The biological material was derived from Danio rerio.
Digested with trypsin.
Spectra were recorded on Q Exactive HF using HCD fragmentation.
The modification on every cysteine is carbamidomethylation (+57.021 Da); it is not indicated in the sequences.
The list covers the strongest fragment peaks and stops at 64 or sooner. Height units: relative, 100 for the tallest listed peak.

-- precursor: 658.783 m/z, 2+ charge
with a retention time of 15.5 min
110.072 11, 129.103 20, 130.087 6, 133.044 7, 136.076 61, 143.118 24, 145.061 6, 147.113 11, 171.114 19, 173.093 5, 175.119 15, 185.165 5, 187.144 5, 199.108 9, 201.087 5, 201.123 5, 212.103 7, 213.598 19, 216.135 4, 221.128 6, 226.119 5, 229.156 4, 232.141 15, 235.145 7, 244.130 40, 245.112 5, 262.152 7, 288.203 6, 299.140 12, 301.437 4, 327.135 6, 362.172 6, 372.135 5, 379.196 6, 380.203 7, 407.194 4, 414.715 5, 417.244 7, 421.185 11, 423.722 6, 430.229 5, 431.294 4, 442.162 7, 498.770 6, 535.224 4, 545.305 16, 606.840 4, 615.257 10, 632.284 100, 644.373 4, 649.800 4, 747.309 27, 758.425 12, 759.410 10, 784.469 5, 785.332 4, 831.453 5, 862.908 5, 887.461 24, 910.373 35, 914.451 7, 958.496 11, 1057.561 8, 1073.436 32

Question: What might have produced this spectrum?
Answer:
1. SGVYYDPNCNK, confident

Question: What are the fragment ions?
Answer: 147.11 -> y1; 421.19 -> y3; 535.22 -> y4; 632.28 -> y5; 747.31 -> y6; 910.37 -> y7; 1073.44 -> y8; 615.26 -> y10²⁺; 145.06 -> b2; 244.13 -> b3; 407.19 -> b4; 129.10 -> y1-H2O; 130.09 -> y1-NH3; 226.12 -> b3-H2O; 216.14 -> a3; 379.20 -> a4; 212.10 -> int(PN); 299.14 -> int(YY-CO); 327.14 -> int(YY); 372.14 -> int(PNC); 442.16 -> int(YYD); 133.04 -> imm(C(cam)); 136.08 -> imm(Y)

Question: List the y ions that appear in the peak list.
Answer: y1, y3, y4, y5, y6, y7, y8 and y10.

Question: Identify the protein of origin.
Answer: Cathepsin K (ctsk, Q568D6), residues 264 to 274.